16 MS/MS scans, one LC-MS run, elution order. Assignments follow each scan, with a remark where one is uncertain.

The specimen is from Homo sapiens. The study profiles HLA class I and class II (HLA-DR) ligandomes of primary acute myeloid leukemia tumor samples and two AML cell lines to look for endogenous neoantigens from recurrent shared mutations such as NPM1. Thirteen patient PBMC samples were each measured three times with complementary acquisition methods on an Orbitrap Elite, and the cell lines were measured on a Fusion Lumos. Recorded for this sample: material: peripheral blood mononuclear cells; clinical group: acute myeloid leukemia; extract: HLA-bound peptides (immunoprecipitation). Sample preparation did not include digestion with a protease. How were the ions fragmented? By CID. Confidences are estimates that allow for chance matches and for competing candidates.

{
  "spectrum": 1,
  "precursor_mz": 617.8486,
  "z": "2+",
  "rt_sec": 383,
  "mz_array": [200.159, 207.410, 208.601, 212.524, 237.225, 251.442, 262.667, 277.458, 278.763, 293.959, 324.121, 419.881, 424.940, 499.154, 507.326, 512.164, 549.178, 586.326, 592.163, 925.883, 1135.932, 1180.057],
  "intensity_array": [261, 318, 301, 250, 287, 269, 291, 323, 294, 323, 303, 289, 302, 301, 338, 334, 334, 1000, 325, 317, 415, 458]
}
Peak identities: no ion series assigned
Proposed sequence: no confident match

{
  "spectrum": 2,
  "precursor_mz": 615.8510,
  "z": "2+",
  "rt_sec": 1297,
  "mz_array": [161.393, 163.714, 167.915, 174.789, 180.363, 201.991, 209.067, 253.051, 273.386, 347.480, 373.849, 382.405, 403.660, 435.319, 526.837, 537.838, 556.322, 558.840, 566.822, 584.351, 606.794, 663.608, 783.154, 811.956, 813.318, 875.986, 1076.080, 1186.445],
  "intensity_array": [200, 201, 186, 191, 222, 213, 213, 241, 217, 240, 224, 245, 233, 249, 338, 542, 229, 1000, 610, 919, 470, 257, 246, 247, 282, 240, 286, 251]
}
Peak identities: no ion series assigned
Proposed sequence: not identified

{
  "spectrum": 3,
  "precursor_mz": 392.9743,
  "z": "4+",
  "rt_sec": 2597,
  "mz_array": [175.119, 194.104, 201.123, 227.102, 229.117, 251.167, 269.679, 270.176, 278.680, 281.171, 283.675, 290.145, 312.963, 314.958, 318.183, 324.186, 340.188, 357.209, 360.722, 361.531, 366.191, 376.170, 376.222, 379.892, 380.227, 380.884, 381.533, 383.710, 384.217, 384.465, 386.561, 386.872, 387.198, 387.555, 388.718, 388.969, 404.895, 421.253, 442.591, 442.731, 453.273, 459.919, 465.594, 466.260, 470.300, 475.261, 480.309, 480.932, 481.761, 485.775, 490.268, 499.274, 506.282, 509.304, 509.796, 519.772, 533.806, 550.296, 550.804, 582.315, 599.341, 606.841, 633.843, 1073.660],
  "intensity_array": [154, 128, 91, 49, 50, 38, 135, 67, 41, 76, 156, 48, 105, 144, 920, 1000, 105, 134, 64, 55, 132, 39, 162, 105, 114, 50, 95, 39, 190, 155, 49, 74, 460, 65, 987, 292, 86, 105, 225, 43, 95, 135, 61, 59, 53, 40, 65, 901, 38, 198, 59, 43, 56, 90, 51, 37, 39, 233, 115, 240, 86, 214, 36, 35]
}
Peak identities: {"175.119": "y1+ +R", "290.145": "y2+ +D", "387.198": "y3+ +P", "194.104": "y3++", "421.253": "y7++", "281.171": "y7+++", "485.775": "y8++ +E", "324.186": "y8+++", "550.296": "y9++ +E", "606.841": "y10++ +L", "404.895": "y10+++", "442.591": "y11+++ +I", "480.932": "y12+++ +D", "357.209": "b3+ +KDI", "470.300": "b4+ +L", "599.341": "b5+ +E", "465.594": "b12+++", "227.102": "b2-NH3+", "340.188": "b3-NH3+", "453.273": "b4-NH3+", "582.315": "b5-NH3+", "533.806": "b9-NH3++", "388.718": "parent-NH3++++", "201.123": "int DI-CO", "229.117": "int DI", "388.969": "parent-NH3++++ isotope"}
Proposed sequence: KDILEEKRAVPDR (confidence 99%)
Formula: C67H117N21O22 | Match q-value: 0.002 | Source protein: HLA class II histocompatibility antigen, DP beta 1 chain (HLA-DPB1, P04440) | Location: 92-104 | Order not shown by the fragments: K7-V10

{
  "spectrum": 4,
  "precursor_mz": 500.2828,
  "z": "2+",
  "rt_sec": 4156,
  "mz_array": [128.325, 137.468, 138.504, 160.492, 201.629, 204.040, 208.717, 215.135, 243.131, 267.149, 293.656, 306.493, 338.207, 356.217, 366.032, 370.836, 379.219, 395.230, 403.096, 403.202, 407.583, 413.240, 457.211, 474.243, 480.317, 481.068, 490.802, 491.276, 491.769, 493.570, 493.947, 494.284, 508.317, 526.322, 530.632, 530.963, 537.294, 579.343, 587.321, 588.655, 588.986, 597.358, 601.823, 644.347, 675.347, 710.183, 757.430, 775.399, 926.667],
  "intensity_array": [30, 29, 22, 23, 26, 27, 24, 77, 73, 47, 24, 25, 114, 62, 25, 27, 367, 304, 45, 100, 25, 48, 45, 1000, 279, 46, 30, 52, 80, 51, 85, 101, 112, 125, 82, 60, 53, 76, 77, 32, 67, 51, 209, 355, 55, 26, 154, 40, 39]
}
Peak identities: {"403.202": "y3+ +NNR", "474.243": "y4+ +A", "587.321": "y5+ +I", "644.347": "y6+ +G", "757.430": "y7+ +L", "379.219": "y7++", "243.131": "b2+ +EI", "356.217": "b3+ +L", "413.240": "b4+ +G", "526.322": "b5+ +I", "597.358": "b6+ +A", "457.211": "y4-NH3+", "338.207": "b3-H2O+", "395.230": "b4-H2O+", "508.317": "b5-H2O+", "579.343": "b6-H2O+", "215.135": "a2+", "491.276": "parent-H2O++", "491.769": "parent-NH3++"}
Proposed sequence: EILGIANNR (confidence 99%)
Formula: C42H74N14O14 | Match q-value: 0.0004 | Source protein: Fermitin family homolog 3 (FERMT3, Q86UX7) | Location: 569-577 | Order not shown by the fragments: E1-I2, N7-R9

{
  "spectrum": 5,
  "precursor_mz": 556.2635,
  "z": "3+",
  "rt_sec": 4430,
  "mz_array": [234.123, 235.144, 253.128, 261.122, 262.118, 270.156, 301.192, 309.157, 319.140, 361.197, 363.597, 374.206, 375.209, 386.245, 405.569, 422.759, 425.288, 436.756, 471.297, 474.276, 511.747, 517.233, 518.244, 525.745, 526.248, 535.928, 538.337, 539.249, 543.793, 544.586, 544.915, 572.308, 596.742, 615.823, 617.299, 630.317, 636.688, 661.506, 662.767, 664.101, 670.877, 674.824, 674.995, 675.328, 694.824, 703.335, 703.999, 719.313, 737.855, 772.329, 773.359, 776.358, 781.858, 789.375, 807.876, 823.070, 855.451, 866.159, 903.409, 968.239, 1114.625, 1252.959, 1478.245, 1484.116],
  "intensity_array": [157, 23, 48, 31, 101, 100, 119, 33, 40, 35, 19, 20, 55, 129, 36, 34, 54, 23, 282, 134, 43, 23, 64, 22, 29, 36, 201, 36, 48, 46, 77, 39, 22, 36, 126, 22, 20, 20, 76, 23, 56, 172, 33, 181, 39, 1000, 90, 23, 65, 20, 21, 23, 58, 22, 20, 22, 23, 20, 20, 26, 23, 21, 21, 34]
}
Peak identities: {"617.299": "y7+", "309.157": "y7++", "674.824": "y14++", "703.335": "y15++ +G", "262.118": "b2+ +NF", "319.140": "b3+ +G", "675.328": "b6+ +PMK", "789.375": "b8+ +GG", "903.409": "b9+ +N", "525.745": "b10++ +F", "776.358": "b16++", "694.824": "y15-NH3++", "517.233": "b10-NH3++", "234.123": "a2+"}
Proposed sequence: NFGPMKGGNFGGRSSGP (confidence 90%)
Formula: C71H107N23O22S | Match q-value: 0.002 | Order not shown by the fragments: N1-F2, P4-K6, G11-G16

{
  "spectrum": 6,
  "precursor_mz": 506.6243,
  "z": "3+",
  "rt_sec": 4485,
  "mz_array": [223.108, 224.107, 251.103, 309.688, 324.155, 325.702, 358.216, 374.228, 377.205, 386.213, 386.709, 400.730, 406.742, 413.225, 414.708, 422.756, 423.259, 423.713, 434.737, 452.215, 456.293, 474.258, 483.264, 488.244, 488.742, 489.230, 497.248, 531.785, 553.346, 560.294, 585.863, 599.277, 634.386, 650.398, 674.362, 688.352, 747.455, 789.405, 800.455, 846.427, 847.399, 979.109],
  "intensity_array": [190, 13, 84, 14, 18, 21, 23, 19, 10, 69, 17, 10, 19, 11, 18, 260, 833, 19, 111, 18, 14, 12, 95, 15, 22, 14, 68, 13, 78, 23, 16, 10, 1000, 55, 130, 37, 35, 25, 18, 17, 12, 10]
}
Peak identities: {"456.293": "y4+", "553.346": "y5+ +P", "650.398": "y6+ +P", "325.702": "y6++", "747.455": "y7+ +P", "374.228": "y7++", "422.756": "y8++ +P", "585.863": "y11++ +ARV", "634.386": "y12++ +P", "423.259": "y12+++", "251.103": "b2+ +SY", "674.362": "b6+", "386.213": "b7++ +P", "434.737": "b8++ +P", "483.264": "b9++ +P", "531.785": "b10++ +P", "377.205": "b7-H2O++", "474.258": "b9-H2O++", "223.108": "a2+"}
Proposed sequence: SYPARVPPPPPIAR (confidence 90%)
Formula: C71H112N20O17 | Order not shown by the fragments: S1-Y2, A4-V6, P11-R14

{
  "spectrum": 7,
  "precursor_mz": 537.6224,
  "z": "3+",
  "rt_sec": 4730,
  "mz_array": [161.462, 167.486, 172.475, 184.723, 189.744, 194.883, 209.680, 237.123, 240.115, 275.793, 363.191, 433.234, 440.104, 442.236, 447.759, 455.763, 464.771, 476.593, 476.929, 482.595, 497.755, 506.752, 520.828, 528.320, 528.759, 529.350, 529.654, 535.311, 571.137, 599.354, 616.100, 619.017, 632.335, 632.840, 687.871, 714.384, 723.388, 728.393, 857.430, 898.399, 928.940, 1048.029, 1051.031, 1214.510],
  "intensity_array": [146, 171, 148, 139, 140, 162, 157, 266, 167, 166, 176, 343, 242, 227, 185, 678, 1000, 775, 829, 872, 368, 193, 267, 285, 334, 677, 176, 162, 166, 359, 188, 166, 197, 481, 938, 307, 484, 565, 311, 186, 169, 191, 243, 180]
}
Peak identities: {"237.123": "y2+ +AF", "442.236": "y7++", "506.752": "y8++ +E", "599.354": "b5+", "728.393": "b6+ +E", "857.430": "b7+ +E", "687.871": "b11++", "723.388": "b12++ +A", "433.234": "y7-H2O++", "497.755": "y8-H2O++", "714.384": "b12-H2O++"}
Proposed sequence: RVITEEEKNFKAF (confidence 90%)
Formula: C73H115N19O22 | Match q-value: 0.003 | Source protein: Large ribosomal subunit protein eL13 (RPL13, P26373) | Location: 167-179 | Order not shown by the fragments: R1-E5, K8-K11

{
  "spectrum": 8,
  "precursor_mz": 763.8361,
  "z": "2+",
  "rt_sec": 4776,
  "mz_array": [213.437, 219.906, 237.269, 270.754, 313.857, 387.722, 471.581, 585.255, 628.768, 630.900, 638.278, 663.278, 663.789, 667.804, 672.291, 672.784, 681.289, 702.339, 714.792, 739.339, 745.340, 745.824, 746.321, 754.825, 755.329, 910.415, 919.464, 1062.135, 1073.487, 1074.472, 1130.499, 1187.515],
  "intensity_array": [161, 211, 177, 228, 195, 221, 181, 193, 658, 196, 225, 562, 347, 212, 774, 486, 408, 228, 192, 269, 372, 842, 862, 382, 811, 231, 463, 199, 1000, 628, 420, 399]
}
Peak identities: no ion series assigned
Proposed sequence: no reliable match

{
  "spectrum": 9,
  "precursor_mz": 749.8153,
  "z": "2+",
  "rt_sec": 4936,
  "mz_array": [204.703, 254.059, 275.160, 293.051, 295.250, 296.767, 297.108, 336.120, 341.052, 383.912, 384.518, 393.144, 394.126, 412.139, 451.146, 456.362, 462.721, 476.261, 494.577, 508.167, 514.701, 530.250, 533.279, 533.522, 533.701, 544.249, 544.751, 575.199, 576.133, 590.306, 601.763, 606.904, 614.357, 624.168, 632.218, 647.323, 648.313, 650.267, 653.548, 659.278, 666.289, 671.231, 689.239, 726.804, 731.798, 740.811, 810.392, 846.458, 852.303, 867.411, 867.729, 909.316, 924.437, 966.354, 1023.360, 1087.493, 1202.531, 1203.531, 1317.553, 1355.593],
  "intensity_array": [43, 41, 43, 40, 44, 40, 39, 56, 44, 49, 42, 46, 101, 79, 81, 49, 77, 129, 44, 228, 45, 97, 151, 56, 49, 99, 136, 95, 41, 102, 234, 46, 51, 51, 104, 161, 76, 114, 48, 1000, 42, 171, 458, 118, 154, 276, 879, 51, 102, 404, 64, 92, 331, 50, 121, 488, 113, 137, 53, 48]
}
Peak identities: {"476.261": "y4+", "533.279": "y5+ +G", "590.306": "y6+ +G", "647.323": "y7+ +G", "852.303": "b9+", "909.316": "b10+ +G", "966.354": "b11+ +G", "1023.360": "b12+ +G", "740.811": "parent-H2O++"}
Proposed sequence: M(ox)DEAGSSASGGGFRPG (confidence 50%)

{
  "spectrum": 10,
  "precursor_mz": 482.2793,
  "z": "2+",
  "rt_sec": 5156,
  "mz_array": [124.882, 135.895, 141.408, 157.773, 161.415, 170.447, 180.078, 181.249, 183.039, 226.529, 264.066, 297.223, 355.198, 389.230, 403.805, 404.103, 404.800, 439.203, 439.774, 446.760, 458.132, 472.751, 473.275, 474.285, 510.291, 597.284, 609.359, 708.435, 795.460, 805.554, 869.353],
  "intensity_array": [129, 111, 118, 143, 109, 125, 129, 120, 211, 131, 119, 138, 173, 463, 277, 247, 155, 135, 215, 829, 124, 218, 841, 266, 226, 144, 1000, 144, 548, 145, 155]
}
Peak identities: {"510.291": "y4+", "609.359": "y5+ +V", "708.435": "y6+ +V", "795.460": "y7+ +S", "446.760": "y8++ +P", "355.198": "b4+", "389.230": "y7-H2O++", "473.275": "parent-H2O++"}
Proposed sequence: APSVVKISY (confidence 98%)
Formula: C45H74N10O13 | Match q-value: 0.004 | Source protein: SWI/SNF-related matrix-associated actin-dependent regulator of chromatin subfamily A member 2 (SMARCA2, P51531) | Location: 796-804 | Order not shown by the fragments: K6-Y9

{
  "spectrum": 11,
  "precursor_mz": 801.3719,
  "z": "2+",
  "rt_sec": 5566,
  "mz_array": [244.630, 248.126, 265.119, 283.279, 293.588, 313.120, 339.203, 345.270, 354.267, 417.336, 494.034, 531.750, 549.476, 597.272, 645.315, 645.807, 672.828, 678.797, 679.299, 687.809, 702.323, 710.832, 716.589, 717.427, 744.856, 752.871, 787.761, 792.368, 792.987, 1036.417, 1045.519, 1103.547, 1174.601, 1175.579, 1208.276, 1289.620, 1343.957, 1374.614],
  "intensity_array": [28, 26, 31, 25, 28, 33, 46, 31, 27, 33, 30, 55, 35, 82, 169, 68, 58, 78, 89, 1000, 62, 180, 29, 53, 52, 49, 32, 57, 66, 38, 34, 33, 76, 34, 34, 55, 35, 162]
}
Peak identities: {"313.120": "y2+ +MY", "1036.417": "y9+", "1374.614": "y12+ +PLQ", "687.809": "y12++", "1103.547": "b10+", "1174.601": "b11+ +A", "1289.620": "b12+ +D", "645.315": "b12++", "710.832": "b13++ +M", "678.797": "y12-H2O++", "679.299": "y12-NH3++", "702.323": "b13-NH3++", "792.368": "parent-H2O++", "339.203": "int PLQ"}
Proposed sequence: NLPLQNNHTAADMY (confidence 90%)
Formula: C68H104N20O23S | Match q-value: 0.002 | Source protein: Retinoblastoma-associated protein (RB1, P06400) | Location: 593-606 | Order not shown by the fragments: N1-L2, P3-Q5, N6-A10

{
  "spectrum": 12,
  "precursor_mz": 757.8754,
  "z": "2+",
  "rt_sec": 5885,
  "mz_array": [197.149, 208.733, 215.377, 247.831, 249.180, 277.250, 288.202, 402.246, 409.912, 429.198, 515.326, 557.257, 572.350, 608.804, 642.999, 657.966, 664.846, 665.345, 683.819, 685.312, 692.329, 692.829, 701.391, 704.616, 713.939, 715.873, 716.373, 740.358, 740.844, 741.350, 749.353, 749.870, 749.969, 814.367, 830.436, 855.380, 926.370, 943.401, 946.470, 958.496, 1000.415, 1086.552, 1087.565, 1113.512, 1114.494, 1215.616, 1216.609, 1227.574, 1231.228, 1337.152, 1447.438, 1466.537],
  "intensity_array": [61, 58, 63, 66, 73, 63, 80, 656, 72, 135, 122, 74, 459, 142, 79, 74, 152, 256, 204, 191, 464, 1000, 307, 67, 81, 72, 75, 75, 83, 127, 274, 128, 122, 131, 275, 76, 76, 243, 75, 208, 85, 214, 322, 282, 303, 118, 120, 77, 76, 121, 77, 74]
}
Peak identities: {"288.202": "y2+ +RL", "402.246": "y3+ +N", "515.326": "y4+ +I", "572.350": "y5+ +G", "701.391": "y6+ +E", "830.436": "y7+ +E", "958.496": "y8+ +Q", "1086.552": "y9+ +Q", "664.846": "y11++ +LE", "429.198": "b4+", "557.257": "b5+ +Q", "685.312": "b6+ +Q", "814.367": "b7+ +E", "943.401": "b8+ +E", "1000.415": "b9+ +G", "1113.512": "b10+ +I", "692.329": "b12++ +NR", "926.370": "b8-NH3+", "683.819": "b12-NH3++", "749.353": "parent-NH3++"}
Proposed sequence: DALEQQEEGINRL (confidence 99%)
Formula: C62H103N19O25 | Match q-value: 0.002 | Source protein: PRA1 family protein 3 (ARL6IP5, O75915) | Location: 167-179 | Order not shown by the fragments: D1-A2, L3-E4

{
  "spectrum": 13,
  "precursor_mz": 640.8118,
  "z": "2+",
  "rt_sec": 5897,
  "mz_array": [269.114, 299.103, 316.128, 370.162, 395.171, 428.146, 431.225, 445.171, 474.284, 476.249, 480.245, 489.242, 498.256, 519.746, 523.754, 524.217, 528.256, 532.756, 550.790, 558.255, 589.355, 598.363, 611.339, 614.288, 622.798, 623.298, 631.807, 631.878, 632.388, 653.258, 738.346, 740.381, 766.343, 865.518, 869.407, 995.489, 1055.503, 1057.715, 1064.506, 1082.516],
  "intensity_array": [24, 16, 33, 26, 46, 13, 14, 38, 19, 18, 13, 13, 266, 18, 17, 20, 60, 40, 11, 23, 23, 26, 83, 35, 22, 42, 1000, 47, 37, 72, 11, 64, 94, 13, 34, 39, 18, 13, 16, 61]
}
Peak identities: {"269.114": "y2+ +SY", "370.162": "y3+ +T", "498.256": "y4+ +K", "611.339": "y5+ +I", "740.381": "y6+ +E", "1055.503": "y8+ +WE", "528.256": "y8++", "480.245": "y4-H2O+", "519.746": "y8-NH3++", "395.171": "b3-NH3+", "524.217": "b4-NH3+", "653.258": "b5-NH3+", "766.343": "b6-NH3+", "995.489": "b8-NH3+", "1082.516": "b9-NH3+", "631.807": "parent-H2O++", "316.128": "int WE", "445.171": "int WEE", "558.255": "int WEEI"}
Proposed sequence: QPWEEIKTSY (confidence 99%)
Formula: C59H85N13O19 | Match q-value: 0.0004 | Source protein: Ectonucleoside triphosphate diphosphohydrolase 1 (ENTPD1, P49961) | Location: 392-401 | Order not shown by the fragments: Q1-P2, W3-E4, S9-Y10

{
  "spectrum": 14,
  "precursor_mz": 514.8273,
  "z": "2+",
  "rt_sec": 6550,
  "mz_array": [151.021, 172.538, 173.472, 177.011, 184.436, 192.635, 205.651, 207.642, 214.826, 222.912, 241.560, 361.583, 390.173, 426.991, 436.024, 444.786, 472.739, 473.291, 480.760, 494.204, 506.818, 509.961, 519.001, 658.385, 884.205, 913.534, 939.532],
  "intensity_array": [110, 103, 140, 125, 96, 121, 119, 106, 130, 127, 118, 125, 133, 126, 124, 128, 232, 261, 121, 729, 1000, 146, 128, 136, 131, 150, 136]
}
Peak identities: no ion series assigned
Proposed sequence: no reliable match

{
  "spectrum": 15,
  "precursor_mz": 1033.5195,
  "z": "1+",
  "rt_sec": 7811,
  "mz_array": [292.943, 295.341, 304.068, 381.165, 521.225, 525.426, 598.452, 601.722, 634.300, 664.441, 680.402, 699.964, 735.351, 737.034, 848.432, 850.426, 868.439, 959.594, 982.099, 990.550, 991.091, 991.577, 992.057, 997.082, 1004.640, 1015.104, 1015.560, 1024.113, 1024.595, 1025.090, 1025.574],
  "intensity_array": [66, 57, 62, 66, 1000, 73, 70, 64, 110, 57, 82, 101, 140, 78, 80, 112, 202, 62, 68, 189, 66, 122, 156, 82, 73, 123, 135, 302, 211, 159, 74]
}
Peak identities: {"521.225": "y4+", "634.300": "y5+ +L", "735.351": "y6+ +T", "848.432": "y7+ +I", "868.439": "b8+", "850.426": "b8-H2O+"}
Proposed sequence: NAITLPEEF (confidence 95%)
Formula: C47H72N10O16 | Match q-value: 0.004 | Order not shown by the fragments: N1-A2, P6-E8

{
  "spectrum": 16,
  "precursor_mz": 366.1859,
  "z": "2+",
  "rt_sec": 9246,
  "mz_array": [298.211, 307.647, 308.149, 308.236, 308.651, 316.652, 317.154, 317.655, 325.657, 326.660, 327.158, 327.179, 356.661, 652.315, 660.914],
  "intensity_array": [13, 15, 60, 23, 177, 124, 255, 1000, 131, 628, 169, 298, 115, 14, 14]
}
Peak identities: no ion series assigned
Proposed sequence: unidentified